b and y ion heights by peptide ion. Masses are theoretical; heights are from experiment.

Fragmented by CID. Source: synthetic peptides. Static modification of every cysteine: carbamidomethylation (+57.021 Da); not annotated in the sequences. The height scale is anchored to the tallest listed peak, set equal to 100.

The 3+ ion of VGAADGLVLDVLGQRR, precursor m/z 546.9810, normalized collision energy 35
157.097;4 = b2
166.114;1 = y2(2+)
175.119;1 = y1
228.134;13 = b3
230.143;1 = y3(2+)
299.171;8 = b4
315.196;3 = y5(2+)
331.220;1 = y2
364.730;9 = y6(2+)
414.198;11 = b5
422.243;3 = y7(2+)
459.279;1 = y3
471.220;2 = b6
478.785;9 = y8(2+)
516.300;2 = y4
584.862;8 = y10(2+)
613.372;83 = y11(2+)
629.384;1 = y5
670.886;100 = y12(2+)
683.372;2 = b8
728.453;5 = y6
732.912;7 = b15(2+)
796.456;1 = b9
843.480;1 = y7
911.483;2 = b10
956.564;1 = y8
1010.552;1 = b11
1123.636;1 = b12
1180.657;1 = b13
1308.716;1 = b14

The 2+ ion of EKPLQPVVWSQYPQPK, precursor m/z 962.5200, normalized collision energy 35
355.198;1 = b3
372.224;1 = y3
446.269;1 = b8(2+)
468.282;2 = b4
469.277;7 = y4
517.259;1 = y8(2+)
539.308;1 = b9(2+)
596.340;8 = b5
616.327;1 = y10(2+)
632.340;4 = y5
664.854;1 = y11(2+)
693.393;1 = b6
728.883;3 = y12(2+)
760.399;3 = y6
785.425;1 = y13(2+)
792.461;2 = b7
833.951;49 = y14(2+)
840.941;1 = b14(2+)
847.431;12 = y7
889.467;1 = b15(2+)
891.530;3 = b8
1033.510;18 = y8
1077.609;2 = b9
1132.579;11 = y9
1164.641;1 = b10
1231.647;3 = y10
1292.700;3 = b11
1328.700;100 = y11
1455.763;6 = b12
1456.758;9 = y12
1552.816;1 = b13
1569.842;1 = y13
1666.895;10 = y14
1680.874;5 = b14
1777.927;1 = b15
1794.990;1 = y15

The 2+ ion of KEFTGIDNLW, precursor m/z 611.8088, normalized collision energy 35
205.097;27 = y1
258.145;1 = b2
282.145;1 = b5(2+)
318.181;13 = y2
338.687;1 = b6(2+)
405.213;18 = b3
432.224;2 = y3
453.222;2 = b8(2+)
506.261;11 = b4
509.764;21 = b9(2+)
547.251;36 = y4
563.282;3 = b5
660.335;1 = y5
676.366;68 = b6
717.357;9 = y6
791.393;8 = b7
818.404;19 = y7
905.436;15 = b8
965.473;4 = y8
1018.520;100 = b9
1094.515;1 = y9

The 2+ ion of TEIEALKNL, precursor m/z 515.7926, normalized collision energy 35
231.098;69 = b2
244.166;1 = y4(2+)
246.145;28 = y2
344.182;21 = b3
344.205;21 = y6(2+)
374.240;53 = y3
393.224;7 = b7(2+)
400.747;18 = y7(2+)
450.245;50 = b8(2+)
465.269;2 = y8(2+)
473.224;22 = b4
487.324;31 = y4
544.261;19 = b5
558.361;38 = y5
657.345;64 = b6
687.404;60 = y6
785.440;39 = b7
800.488;100 = y7
899.483;36 = b8
929.530;1 = y8

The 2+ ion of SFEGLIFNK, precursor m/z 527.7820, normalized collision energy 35
235.108;39 = b2
261.156;8 = y2
261.158;8 = y4(2+)
317.700;1 = y5(2+)
346.211;2 = y6(2+)
364.150;14 = b3
408.224;38 = y3
410.732;7 = y7(2+)
421.172;4 = b4
484.266;4 = y8(2+)
521.308;37 = y4
534.256;5 = b5
634.392;7 = y5
647.340;26 = b6
691.414;55 = y6
794.408;8 = b7
820.456;100 = y7
908.451;6 = b8
967.525;1 = y8

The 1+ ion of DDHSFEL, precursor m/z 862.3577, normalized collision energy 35
261.145;1 = y2
368.120;9 = b3
408.213;1 = y3
455.152;17 = b4
495.245;1 = y4
602.221;23 = b5
632.304;19 = y5
731.263;100 = b6
747.331;9 = y6

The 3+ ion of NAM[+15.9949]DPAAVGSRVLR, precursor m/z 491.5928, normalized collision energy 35
175.119;1 = y1
186.087;6 = b2
194.139;1 = y3(2+)
272.190;1 = y4(2+)
288.203;1 = y2
333.123;3 = b3
344.217;4 = y6(2+)
387.271;1 = y3
393.751;2 = y7(2+)
429.269;4 = y8(2+)
448.150;5 = b4
464.788;12 = y9(2+)
513.314;45 = y10(2+)
545.202;1 = b5
570.828;61 = y11(2+)
593.288;2 = b12(2+)
616.240;1 = b6
630.405;2 = y5
644.346;100 = y12(2+)
649.830;1 = b13(2+)
679.864;6 = y13(2+)
687.277;3 = b7
786.345;1 = b8
786.494;1 = y7
843.367;1 = b9
857.532;1 = y8
928.569;1 = y9
930.399;1 = b10
1025.621;1 = y10
1185.568;1 = b12

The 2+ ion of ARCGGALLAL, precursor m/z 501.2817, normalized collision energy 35
203.139;10 = y2
228.146;1 = b2
251.613;1 = b5(2+)
287.132;1 = b6(2+)
316.223;4 = y3
343.674;1 = b7(2+)
388.176;2 = b3
400.216;22 = b8(2+)
429.307;1 = y4
435.734;100 = b9(2+)
445.198;1 = b4
465.763;1 = y9(2+)
502.219;1 = b5
557.366;1 = y6
573.256;2 = b6
614.387;1 = y7
686.340;8 = b7
774.418;1 = y8
799.424;22 = b8
870.461;5 = b9
930.519;1 = y9

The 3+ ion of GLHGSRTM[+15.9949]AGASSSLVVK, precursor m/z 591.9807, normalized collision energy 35
171.113;1 = b2
173.128;1 = y3(2+)
183.100;1 = b4(2+)
246.181;4 = y2
273.186;1 = y5(2+)
304.667;2 = b6(2+)
308.172;11 = b3
345.250;2 = y3
355.191;2 = b7(2+)
360.219;1 = y7(2+)
365.193;3 = b4
395.737;1 = y8(2+)
424.248;1 = y9(2+)
428.708;3 = b8(2+)
452.225;2 = b5
458.334;2 = y4
459.766;3 = y10(2+)
464.227;7 = b9(2+)
492.738;7 = b10(2+)
528.256;20 = b11(2+)
533.284;2 = y11(2+)
545.366;6 = y5
571.772;31 = b12(2+)
583.808;79 = y12(2+)
608.326;2 = b6
615.288;5 = b13(2+)
632.398;3 = y6
658.804;7 = b14(2+)
705.375;10 = y14(2+)
709.374;9 = b7
715.346;8 = b15(2+)
719.430;6 = y7
733.885;100 = y15(2+)
764.880;17 = b16(2+)
790.467;10 = y8
802.415;20 = y16(2+)
814.415;13 = b17(2+)
847.488;4 = y9
856.409;1 = b8
858.957;1 = y17(2+)
918.525;2 = y10
927.447;1 = b9
984.468;1 = b10
1055.505;3 = b11
1065.561;1 = y11
1142.537;1 = b12
1166.609;1 = y12
1229.569;1 = b13
1322.710;1 = y13

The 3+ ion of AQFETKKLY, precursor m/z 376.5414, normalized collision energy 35
182.081;2 = y1
200.103;9 = b2
212.134;1 = y3(2+)
276.181;1 = y4(2+)
295.165;1 = y2
326.705;21 = y5(2+)
347.171;2 = b3
353.182;2 = b6(2+)
391.226;1 = y6(2+)
417.229;1 = b7(2+)
423.260;1 = y3
464.761;100 = y7(2+)
473.771;1 = b8(2+)
476.214;2 = b4
528.790;11 = y8(2+)
551.355;1 = y4
577.262;1 = b5
652.403;1 = y5
781.445;1 = y6
928.514;1 = y7

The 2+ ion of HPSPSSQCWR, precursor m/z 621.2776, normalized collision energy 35
235.119;70 = b2
297.138;1 = b6(2+)
322.151;4 = b3
361.167;3 = b7(2+)
361.198;3 = y2
368.663;2 = y5(2+)
412.179;1 = y6(2+)
419.204;3 = b4
441.182;2 = b8(2+)
460.706;20 = y7(2+)
504.222;5 = y8(2+)
506.236;15 = b5
521.229;5 = y3
534.222;5 = b9(2+)
552.748;100 = y9(2+)
593.268;13 = b6
649.287;3 = y4
721.326;2 = b7
736.320;2 = y5
823.352;3 = y6
881.357;4 = b8
920.404;45 = y7
1007.436;90 = y8
1067.436;4 = b9
1104.489;9 = y9

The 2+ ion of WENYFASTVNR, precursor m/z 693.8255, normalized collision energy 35
289.162;11 = y2
316.129;27 = b2
324.177;1 = y6(2+)
388.230;10 = y3
430.172;15 = b3
479.243;1 = y8(2+)
489.278;22 = y4
536.265;3 = y9(2+)
576.310;67 = y5
593.235;25 = b4
600.786;1 = y10(2+)
647.347;77 = y6
740.304;25 = b5
794.416;100 = y7
811.341;15 = b6
898.373;4 = b7
957.479;26 = y8
999.421;3 = b8
1071.522;68 = y9
1098.489;3 = b9
1200.564;5 = y10
1212.532;7 = b10

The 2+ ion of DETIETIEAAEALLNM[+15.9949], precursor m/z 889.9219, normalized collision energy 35
280.096;13 = y2
346.124;3 = b3
393.180;26 = y3
459.209;5 = b4
506.264;20 = y4
577.301;30 = y5
588.251;12 = b5
689.299;16 = b6
706.344;65 = y6
777.381;56 = y7
802.383;33 = b7
848.418;54 = y8
931.425;21 = b8
977.461;100 = y9
1002.463;32 = b9
1073.500;51 = b10
1090.545;19 = y10
1191.593;27 = y11
1202.542;35 = b11
1273.579;27 = b12
1320.635;20 = y12
1386.663;38 = b13
1433.719;3 = y13
1499.748;25 = b14
1534.767;3 = y14
1613.791;6 = b15
1663.809;1 = y15